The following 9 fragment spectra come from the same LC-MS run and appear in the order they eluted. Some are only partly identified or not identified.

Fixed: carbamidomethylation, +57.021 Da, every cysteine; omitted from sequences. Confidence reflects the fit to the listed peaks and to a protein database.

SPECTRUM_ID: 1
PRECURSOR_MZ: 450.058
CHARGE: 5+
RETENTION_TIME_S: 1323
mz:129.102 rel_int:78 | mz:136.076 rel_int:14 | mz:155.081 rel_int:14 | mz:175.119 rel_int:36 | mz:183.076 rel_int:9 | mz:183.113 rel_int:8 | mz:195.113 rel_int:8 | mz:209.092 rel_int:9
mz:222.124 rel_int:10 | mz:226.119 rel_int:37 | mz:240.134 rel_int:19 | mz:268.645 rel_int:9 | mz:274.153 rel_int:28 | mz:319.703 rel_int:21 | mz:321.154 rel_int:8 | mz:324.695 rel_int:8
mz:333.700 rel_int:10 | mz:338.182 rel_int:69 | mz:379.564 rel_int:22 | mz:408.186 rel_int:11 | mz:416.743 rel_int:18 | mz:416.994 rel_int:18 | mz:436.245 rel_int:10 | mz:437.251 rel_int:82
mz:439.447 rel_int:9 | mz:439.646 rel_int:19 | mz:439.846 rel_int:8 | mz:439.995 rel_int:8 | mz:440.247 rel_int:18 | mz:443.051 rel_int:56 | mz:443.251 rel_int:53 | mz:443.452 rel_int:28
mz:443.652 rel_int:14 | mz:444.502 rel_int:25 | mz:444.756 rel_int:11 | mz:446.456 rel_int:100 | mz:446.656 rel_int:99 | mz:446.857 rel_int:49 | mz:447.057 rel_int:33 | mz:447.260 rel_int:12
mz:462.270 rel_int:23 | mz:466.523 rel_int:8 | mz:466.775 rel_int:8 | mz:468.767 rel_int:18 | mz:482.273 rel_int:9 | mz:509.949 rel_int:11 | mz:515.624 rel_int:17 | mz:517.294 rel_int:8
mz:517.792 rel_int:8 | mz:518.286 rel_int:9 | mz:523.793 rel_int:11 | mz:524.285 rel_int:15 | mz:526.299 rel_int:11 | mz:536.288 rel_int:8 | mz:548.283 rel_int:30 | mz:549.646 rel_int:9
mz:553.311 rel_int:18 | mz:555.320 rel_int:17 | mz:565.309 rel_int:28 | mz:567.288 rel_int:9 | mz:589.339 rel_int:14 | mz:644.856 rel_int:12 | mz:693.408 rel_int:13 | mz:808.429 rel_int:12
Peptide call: EANKKIEKQLQKDKQVYR (confidence 0.90)
Assignments: 175.119 -> y1+ | 338.182 -> y2+ | 437.251 -> y3+ | 565.309 -> y4+ | 693.408 -> y5+ | 808.429 -> y6+ | 468.767 -> y7++ | 589.339 -> y9++ | 321.154 -> y2-NH3+ | 548.283 -> y4-NH3+ | 523.793 -> y8-H2O++ | 524.285 -> y8-NH3++ | 644.856 -> y10-NH3++ | 183.076 -> b2-H2O+ | 553.311 -> b5-H2O+ | 333.700 -> b6-H2O++ | 462.270 -> b8-H2O++ | 526.299 -> b9-H2O++ | 446.456 -> precursor-H2O^5 | 446.656 -> precursor-NH3^5 | 136.076 -> immonium Y | 446.857 -> precursor-NH3^5 isotope | 447.057 -> precursor-NH3^5 2nd isotope | 447.260 -> precursor-NH3^5 3rd isotope

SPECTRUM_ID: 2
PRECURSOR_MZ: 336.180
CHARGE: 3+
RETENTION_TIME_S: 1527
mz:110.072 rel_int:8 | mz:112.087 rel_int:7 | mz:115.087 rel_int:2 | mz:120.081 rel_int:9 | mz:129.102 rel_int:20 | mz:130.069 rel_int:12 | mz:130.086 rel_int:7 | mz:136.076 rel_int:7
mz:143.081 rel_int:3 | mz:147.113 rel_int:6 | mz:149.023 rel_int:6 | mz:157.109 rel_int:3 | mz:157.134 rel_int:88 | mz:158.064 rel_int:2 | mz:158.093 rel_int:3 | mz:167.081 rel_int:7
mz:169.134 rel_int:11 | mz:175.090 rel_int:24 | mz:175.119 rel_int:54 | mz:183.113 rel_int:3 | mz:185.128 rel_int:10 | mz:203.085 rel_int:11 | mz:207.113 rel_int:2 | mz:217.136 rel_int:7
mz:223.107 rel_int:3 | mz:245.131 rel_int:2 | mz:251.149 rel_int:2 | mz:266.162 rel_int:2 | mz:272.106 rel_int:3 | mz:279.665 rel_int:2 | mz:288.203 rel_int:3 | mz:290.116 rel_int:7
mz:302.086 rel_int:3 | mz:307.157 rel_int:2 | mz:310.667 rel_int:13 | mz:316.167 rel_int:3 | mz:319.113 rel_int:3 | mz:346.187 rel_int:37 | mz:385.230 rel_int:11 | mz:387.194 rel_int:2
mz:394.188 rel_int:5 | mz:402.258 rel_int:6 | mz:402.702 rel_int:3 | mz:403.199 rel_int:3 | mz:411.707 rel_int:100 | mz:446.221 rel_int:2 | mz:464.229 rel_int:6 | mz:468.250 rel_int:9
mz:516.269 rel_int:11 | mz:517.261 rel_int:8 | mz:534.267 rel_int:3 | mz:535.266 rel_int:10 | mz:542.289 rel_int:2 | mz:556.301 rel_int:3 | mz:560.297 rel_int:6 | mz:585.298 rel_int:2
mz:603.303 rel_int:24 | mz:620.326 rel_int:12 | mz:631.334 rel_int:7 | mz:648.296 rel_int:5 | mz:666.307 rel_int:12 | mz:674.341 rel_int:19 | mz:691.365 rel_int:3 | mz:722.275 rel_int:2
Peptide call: ALMASMARR (confidence 0.99)
Assignments: 175.119 -> y1+ | 402.258 -> y3+ | 620.326 -> y5+ | 310.667 -> y5++ | 691.365 -> y6+ | 346.187 -> y6++ | 411.707 -> y7++ | 468.250 -> y8++ | 185.128 -> b2+ | 316.167 -> b3+ | 157.109 -> y1-H2O+ | 158.093 -> y1-NH3+ | 385.230 -> y3-NH3+ | 516.269 -> y4-NH3+ | 603.303 -> y5-NH3+ | 674.341 -> y6-NH3+ | 402.702 -> y7-H2O++ | 157.134 -> a2+ | 175.090 -> internal-MA-CO | 203.085 -> internal-MA | 217.136 -> internal-LM-CO | 245.131 -> internal-LM | 272.106 -> internal-MAS-H2O | 290.116 -> internal-MAS | 403.199 -> internal-LMAS | 446.221 -> internal-SMAR | 112.087 -> immonium R-NH3

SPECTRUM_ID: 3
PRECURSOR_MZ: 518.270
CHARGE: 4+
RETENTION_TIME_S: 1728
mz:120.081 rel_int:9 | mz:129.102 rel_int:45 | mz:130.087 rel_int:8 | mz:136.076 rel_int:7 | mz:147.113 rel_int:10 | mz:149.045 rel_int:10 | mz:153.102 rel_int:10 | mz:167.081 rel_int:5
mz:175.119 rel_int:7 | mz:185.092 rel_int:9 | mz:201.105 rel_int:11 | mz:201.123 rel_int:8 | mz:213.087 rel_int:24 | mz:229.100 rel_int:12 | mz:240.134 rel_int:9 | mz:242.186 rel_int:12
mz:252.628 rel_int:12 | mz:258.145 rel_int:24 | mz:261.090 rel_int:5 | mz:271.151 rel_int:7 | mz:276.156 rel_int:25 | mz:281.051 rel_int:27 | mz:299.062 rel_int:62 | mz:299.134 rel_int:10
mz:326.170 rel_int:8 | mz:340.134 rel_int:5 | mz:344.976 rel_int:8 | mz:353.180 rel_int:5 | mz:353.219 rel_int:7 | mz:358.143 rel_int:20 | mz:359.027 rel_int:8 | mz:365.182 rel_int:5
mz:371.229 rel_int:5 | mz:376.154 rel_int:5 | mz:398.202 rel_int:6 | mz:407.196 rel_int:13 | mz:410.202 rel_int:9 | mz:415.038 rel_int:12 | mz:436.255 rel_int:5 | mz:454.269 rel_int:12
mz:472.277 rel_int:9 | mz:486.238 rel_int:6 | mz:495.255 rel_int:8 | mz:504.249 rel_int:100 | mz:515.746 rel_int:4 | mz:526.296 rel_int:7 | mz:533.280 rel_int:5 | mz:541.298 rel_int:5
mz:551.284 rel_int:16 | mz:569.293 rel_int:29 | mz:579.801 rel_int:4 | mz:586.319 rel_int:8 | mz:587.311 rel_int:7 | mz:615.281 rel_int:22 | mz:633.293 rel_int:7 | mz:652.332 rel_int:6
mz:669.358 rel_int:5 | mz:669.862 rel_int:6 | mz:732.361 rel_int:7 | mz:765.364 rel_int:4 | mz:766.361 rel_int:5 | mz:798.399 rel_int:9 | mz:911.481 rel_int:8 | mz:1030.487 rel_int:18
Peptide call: KLETNPDIKPSNVEPMEK via the M+1 peak (confidence 0.90)
Assignments: 147.113 -> y1+ | 276.156 -> y2+ | 407.196 -> y3+ | 504.249 -> y4+ | 252.628 -> y4++ | 633.293 -> y5+ | 732.361 -> y6+ | 1030.487 -> y9+ | 515.746 -> y9++ | 579.801 -> y10++ | 495.255 -> y13+++ | 242.186 -> b2+ | 371.229 -> b3+ | 472.277 -> b4+ | 586.319 -> b5+ | 798.399 -> b7+ | 911.481 -> b8+ | 669.358 -> b12++ | 129.102 -> y1-H2O+ | 130.087 -> y1-NH3+ | 258.145 -> y2-H2O+ | 486.238 -> y4-H2O+ | 615.281 -> y5-H2O+ | 353.219 -> b3-H2O+ | 454.269 -> b4-H2O+ | 569.293 -> b5-NH3+ | 167.081 -> internal-PS-H2O | 185.092 -> internal-PS | 201.105 -> internal-PM-CO | 213.087 -> internal-PD | 229.100 -> internal-PM | 261.090 -> internal-ME | 299.134 -> internal-PSN | 326.170 -> internal-PDI | 340.134 -> internal-EPM-H2O | 358.143 -> internal-EPM | 398.202 -> internal-PSNV | 669.862 -> b12++ isotope

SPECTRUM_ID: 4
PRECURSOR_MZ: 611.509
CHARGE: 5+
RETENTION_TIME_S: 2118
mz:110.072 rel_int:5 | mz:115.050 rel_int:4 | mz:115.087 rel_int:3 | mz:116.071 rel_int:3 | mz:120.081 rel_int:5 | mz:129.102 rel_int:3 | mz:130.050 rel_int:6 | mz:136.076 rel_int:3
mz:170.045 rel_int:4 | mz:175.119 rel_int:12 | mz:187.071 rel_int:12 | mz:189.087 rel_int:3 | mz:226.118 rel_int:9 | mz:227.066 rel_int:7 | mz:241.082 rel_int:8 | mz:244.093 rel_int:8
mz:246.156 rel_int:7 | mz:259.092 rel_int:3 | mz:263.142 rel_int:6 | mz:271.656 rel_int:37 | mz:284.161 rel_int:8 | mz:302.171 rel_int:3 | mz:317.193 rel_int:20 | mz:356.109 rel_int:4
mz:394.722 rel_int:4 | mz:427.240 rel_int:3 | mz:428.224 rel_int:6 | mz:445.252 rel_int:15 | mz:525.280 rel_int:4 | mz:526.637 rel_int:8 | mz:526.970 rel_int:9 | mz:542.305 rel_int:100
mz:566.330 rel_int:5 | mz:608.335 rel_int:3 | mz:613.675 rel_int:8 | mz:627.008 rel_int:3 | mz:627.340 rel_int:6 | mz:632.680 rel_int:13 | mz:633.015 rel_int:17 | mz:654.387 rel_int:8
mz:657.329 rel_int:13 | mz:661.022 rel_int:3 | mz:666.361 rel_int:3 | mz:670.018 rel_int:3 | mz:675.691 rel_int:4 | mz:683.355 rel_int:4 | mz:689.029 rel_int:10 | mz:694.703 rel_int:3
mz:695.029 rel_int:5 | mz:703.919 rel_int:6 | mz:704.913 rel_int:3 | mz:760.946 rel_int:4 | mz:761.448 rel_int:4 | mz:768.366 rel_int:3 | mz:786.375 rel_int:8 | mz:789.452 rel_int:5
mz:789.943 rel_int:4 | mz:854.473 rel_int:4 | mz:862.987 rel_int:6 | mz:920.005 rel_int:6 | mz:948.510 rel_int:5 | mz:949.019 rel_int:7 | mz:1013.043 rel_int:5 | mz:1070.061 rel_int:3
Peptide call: STIVKQMRILHVNGFNGEGGEEDPQAAR (confidence 0.99)
Assignments: 175.119 -> y1+ | 246.156 -> y2+ | 317.193 -> y3+ | 445.252 -> y4+ | 542.305 -> y5+ | 271.656 -> y5++ | 657.329 -> y6+ | 786.375 -> y7+ | 189.087 -> b2+ | 302.171 -> b3+ | 394.722 -> b7++ | 654.387 -> b11++ | 703.919 -> b12++ | 760.946 -> b13++ | 789.452 -> b14++ | 526.637 -> b14+++ | 862.987 -> b15++ | 920.005 -> b16++ | 613.675 -> b16+++ | 948.510 -> b17++ | 632.680 -> b17+++ | 1013.043 -> b18++ | 675.691 -> b18+++ | 694.703 -> b19+++ | 1070.061 -> b20++ | 427.240 -> y4-H2O+ | 428.224 -> y4-NH3+ | 525.280 -> y5-NH3+ | 263.142 -> y5-NH3++ | 768.366 -> y7-H2O+ | 284.161 -> b3-H2O+ | 854.473 -> b15-NH3++ | 115.050 -> internal-GG | 187.071 -> internal-GE | 226.118 -> internal-PQ | 241.082 -> internal-EE-H2O | 244.093 -> internal-GEG | 259.092 -> internal-EE | 110.072 -> immonium H | 120.081 -> immonium F | 526.970 -> b14+++ isotope | 633.015 -> b17+++ isotope | 761.448 -> b13++ isotope | 949.019 -> b17++ isotope

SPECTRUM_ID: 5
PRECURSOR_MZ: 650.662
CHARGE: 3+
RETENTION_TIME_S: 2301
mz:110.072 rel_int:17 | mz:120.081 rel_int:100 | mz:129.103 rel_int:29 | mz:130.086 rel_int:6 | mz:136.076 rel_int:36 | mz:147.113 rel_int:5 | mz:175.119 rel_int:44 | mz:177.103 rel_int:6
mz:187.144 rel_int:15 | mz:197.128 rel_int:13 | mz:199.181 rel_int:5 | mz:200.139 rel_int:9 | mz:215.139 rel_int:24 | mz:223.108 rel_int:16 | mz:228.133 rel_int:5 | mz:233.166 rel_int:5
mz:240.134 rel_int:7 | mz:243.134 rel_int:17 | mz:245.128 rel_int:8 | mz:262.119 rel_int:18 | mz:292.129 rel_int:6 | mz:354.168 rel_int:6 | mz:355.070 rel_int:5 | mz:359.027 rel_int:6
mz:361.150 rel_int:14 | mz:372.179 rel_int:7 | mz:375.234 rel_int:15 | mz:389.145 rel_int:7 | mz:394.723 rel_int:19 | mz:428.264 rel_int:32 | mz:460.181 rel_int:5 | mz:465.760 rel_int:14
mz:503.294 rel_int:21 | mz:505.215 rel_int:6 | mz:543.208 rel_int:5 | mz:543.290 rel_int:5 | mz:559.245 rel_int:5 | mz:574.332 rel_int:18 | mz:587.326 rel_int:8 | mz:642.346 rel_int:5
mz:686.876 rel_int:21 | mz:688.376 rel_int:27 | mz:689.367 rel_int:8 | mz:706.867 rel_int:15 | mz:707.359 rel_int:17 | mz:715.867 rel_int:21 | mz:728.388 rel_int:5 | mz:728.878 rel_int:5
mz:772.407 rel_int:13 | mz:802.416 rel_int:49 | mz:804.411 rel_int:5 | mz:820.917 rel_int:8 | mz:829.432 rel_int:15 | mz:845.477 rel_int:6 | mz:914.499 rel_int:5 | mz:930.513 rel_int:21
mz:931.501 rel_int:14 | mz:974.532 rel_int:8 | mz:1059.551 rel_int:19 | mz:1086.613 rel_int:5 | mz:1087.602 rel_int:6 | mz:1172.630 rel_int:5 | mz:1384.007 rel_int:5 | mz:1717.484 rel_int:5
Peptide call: SGFNLEELEKNNAQSIR via the M+1 peak (confidence 0.90)
Assignments: 175.119 -> y1+ | 375.234 -> y3+ | 503.294 -> y4+ | 574.332 -> y5+ | 688.376 -> y6+ | 802.416 -> y7+ | 930.513 -> y8+ | 465.760 -> y8++ | 1059.551 -> y9+ | 1172.630 -> y10+ | 715.867 -> y12++ | 772.407 -> y13++ | 829.432 -> y14++ | 292.129 -> b3+ | 642.346 -> y11-H2O++ | 706.867 -> y12-H2O++ | 707.359 -> y12-NH3++ | 820.917 -> y14-NH3++ | 389.145 -> b4-NH3+ | 200.139 -> internal-NL-CO | 215.139 -> internal-LE-CO | 228.133 -> internal-NL | 243.134 -> internal-LE | 262.119 -> internal-FN | 354.168 -> internal-LEE-H2O | 372.179 -> internal-LEE | 120.081 -> immonium F

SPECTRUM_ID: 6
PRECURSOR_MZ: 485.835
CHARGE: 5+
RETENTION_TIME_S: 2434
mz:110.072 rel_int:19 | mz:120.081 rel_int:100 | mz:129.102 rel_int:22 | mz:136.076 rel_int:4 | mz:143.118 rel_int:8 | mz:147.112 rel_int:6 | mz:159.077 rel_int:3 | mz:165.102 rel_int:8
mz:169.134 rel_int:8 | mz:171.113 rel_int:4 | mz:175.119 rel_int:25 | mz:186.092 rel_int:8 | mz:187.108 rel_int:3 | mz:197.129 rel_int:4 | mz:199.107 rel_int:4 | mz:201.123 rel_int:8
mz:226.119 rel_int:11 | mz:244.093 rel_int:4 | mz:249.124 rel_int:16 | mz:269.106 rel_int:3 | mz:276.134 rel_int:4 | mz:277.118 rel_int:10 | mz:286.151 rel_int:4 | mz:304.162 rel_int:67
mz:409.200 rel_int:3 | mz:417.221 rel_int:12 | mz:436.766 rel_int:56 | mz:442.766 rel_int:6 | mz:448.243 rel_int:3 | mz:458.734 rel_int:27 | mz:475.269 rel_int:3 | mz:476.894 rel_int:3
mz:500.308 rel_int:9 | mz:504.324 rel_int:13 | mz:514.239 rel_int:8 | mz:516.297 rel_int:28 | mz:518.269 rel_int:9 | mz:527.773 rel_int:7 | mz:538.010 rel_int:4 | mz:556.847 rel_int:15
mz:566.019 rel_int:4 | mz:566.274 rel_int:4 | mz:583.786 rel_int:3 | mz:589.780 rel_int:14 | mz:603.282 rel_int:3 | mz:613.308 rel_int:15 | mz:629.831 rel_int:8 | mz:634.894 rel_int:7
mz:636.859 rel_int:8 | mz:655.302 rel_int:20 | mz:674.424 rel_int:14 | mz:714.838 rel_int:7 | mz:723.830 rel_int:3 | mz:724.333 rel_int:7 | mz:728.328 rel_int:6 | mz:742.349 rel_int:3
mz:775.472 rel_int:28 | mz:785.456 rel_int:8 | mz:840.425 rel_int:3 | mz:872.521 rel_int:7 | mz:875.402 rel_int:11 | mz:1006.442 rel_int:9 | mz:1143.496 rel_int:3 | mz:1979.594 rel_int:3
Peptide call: FQVDKVNFHMFDVGGQRDER via the M+1 peak (confidence 0.55); FQ(deam)VDKVNFHMFDVGGQRDER (confidence 0.25); FQVDKVN(deam)FHMFDVGGQRDER (confidence 0.05)
Assignments (top candidate): 175.119 -> y1+ | 304.162 -> y2+ | 409.200 -> y7++ | 458.734 -> y8++ | 589.780 -> y10++ | 655.302 -> y11++ | 723.830 -> y12++ | 276.134 -> b2+ | 286.151 -> y2-H2O+ | 110.072 -> immonium H | 120.081 -> immonium F | 724.333 -> y12++ isotope

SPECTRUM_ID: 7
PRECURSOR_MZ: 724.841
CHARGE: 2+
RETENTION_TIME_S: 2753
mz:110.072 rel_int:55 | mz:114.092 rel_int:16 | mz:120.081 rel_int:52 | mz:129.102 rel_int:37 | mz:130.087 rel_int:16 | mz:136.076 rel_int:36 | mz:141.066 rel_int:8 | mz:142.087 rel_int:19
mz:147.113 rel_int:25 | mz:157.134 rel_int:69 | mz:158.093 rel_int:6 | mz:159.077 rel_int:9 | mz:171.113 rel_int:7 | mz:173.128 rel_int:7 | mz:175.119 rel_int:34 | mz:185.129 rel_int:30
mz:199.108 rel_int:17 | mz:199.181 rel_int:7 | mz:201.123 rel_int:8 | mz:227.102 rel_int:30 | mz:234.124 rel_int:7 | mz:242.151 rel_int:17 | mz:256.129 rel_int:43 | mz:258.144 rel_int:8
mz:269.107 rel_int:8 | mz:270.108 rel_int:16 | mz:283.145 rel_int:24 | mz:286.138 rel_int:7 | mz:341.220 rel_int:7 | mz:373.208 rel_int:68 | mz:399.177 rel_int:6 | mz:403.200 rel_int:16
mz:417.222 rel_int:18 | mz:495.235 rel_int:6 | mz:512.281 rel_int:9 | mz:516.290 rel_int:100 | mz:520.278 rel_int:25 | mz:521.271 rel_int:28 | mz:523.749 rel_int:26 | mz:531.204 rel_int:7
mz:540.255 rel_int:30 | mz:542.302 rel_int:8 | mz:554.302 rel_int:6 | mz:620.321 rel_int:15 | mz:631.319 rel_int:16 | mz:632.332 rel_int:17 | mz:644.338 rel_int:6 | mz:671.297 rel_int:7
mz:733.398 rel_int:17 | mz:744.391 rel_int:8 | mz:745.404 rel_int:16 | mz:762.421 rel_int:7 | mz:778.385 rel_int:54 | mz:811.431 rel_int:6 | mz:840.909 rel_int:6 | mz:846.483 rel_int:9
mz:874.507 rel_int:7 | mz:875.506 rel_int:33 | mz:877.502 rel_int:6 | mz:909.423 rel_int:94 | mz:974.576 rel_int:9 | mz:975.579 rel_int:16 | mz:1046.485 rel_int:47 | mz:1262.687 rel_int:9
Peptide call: (ac)-VNFHMFDVGGQR (confidence 0.99)
Assignments: 175.119 -> y1+ | 417.222 -> y4+ | 516.290 -> y5+ | 631.319 -> y6+ | 778.385 -> y7+ | 909.423 -> y8+ | 1046.485 -> y9+ | 523.749 -> y9++ | 142.087 -> b1+ | 256.129 -> b2+ | 403.200 -> b3+ | 540.255 -> b4+ | 671.297 -> b5+ | 158.093 -> y1-NH3+ | 114.092 -> a1+ | 269.107 -> internal-HM | 399.177 -> internal-NFH | 531.204 -> internal-HMFD | 110.072 -> immonium H | 120.081 -> immonium F

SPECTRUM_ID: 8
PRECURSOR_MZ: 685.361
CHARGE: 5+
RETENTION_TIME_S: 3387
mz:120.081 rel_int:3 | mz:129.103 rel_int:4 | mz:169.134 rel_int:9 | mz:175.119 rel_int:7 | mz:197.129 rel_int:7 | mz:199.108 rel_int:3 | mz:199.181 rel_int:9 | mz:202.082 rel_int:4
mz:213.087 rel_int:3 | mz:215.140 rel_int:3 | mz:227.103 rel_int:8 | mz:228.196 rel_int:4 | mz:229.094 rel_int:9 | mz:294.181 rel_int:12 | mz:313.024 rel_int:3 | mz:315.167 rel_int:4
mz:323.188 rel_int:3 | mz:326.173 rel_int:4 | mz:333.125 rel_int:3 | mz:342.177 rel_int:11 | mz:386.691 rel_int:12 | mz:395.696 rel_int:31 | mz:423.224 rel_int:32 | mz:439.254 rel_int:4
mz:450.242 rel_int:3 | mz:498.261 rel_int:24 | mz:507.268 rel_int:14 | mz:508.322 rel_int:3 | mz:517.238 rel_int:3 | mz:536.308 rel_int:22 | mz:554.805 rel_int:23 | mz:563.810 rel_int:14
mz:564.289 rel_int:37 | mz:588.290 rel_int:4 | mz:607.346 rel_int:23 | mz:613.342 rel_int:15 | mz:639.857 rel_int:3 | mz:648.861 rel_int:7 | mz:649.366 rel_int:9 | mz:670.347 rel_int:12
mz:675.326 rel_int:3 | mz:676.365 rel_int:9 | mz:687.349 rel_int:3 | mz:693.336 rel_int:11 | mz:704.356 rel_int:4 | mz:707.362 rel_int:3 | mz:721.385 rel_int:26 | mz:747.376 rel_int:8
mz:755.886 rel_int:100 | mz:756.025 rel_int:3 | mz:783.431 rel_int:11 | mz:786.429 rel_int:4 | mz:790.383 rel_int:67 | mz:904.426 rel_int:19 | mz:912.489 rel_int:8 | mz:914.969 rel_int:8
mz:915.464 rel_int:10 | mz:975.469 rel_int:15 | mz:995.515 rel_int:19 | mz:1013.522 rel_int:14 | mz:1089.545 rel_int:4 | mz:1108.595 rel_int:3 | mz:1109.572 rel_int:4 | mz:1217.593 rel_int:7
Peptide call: NNLKEAIETIVAAMSNLVPPVELANPENQFR via the M+1 peak (confidence 0.85)
Assignments: 175.119 -> y1+ | 450.242 -> y3+ | 564.289 -> y4+ | 693.336 -> y5+ | 790.383 -> y6+ | 395.696 -> y6++ | 904.426 -> y7+ | 975.469 -> y8+ | 1217.593 -> y10+ | 707.362 -> y12++ | 755.886 -> y13++ | 229.094 -> b2+ | 342.177 -> b3+ | 670.347 -> b6+ | 783.431 -> b7+ | 1013.522 -> b9+ | 507.268 -> b9++ | 563.810 -> b10++ | 613.342 -> b11++ | 648.861 -> b12++ | 675.326 -> y5-H2O+ | 386.691 -> y6-H2O++ | 747.376 -> y13-NH3++ | 995.515 -> b9-H2O+ | 498.261 -> b9-H2O++ | 1108.595 -> b10-H2O+ | 554.805 -> b10-H2O++ | 639.857 -> b12-H2O++ | 169.134 -> internal-VP-CO | 197.129 -> internal-VP | 199.108 -> internal-PE-CO | 202.082 -> internal-SN | 215.140 -> internal-TI | 227.103 -> internal-PE | 294.181 -> internal-VPP | 315.167 -> internal-SNL | 326.173 -> internal-PVE | 333.125 -> internal-MSN | 423.224 -> internal-PPVE | 439.254 -> internal-PVEL | 536.308 -> internal-PPVEL | 607.346 -> internal-PPVELA | 120.081 -> immonium F | 649.366 -> b12++ isotope

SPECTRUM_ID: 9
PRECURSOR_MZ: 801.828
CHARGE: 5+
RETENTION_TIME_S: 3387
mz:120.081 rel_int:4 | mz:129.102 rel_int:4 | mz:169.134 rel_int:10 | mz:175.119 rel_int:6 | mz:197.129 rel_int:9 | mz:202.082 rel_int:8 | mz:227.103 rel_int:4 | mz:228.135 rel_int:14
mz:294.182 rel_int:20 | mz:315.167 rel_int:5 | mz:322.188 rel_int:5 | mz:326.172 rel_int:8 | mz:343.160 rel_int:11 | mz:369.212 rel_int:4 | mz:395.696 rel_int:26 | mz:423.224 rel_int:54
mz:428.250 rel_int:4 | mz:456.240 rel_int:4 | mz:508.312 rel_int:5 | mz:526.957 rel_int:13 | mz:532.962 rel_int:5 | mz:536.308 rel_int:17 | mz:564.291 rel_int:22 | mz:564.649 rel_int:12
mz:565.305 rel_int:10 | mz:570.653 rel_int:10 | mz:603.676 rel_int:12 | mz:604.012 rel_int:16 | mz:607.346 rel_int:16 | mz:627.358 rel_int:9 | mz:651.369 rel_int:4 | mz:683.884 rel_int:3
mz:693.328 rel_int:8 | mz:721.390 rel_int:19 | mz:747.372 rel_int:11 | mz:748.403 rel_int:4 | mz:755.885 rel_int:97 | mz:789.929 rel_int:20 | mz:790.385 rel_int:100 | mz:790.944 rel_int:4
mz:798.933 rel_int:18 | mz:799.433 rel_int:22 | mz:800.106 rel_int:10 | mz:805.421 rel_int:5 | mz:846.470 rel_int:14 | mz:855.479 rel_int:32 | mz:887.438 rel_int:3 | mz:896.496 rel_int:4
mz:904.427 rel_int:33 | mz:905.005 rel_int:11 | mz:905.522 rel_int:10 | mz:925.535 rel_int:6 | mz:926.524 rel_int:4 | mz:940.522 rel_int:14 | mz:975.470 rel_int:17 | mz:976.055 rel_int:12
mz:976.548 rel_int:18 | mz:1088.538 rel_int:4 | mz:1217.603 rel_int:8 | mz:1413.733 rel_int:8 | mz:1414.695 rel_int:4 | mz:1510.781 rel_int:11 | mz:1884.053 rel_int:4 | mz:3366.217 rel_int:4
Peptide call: VQDIKNNLKEAIETIVAAMSNLVPPVELANPENQFR (confidence 0.99)
Assignments: 175.119 -> y1+ | 322.188 -> y2+ | 564.291 -> y4+ | 693.328 -> y5+ | 790.385 -> y6+ | 395.696 -> y6++ | 904.427 -> y7+ | 975.470 -> y8+ | 1088.538 -> y9+ | 1217.603 -> y10+ | 1413.733 -> y12+ | 1510.781 -> y13+ | 755.885 -> y13++ | 805.421 -> y14++ | 228.135 -> b2+ | 343.160 -> b3+ | 456.240 -> b4+ | 627.358 -> b11++ | 683.884 -> b12++ | 748.403 -> b13++ | 798.933 -> b14++ | 532.962 -> b14+++ | 855.479 -> b15++ | 570.653 -> b15+++ | 905.005 -> b16++ | 603.676 -> b16+++ | 940.522 -> b17++ | 976.055 -> b18++ | 799.433 -> b22+++ | 747.372 -> y13-NH3++ | 789.929 -> b14-H2O++ | 846.470 -> b15-H2O++ | 896.496 -> b16-NH3++ | 315.167 -> a3+ | 428.250 -> a4+ | 169.134 -> internal-VP-CO | 197.129 -> internal-VP | 202.082 -> internal-SN | 227.103 -> internal-PE | 294.182 -> internal-VPP | 326.172 -> internal-PVE | 423.224 -> internal-PPVE | 536.308 -> internal-PPVEL | 607.346 -> internal-PPVELA | 120.081 -> immonium F | 604.012 -> b16+++ isotope | 976.548 -> b18++ isotope

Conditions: organism=Homo sapiens. Cleaved with trypsin. Fragmentation | HCD.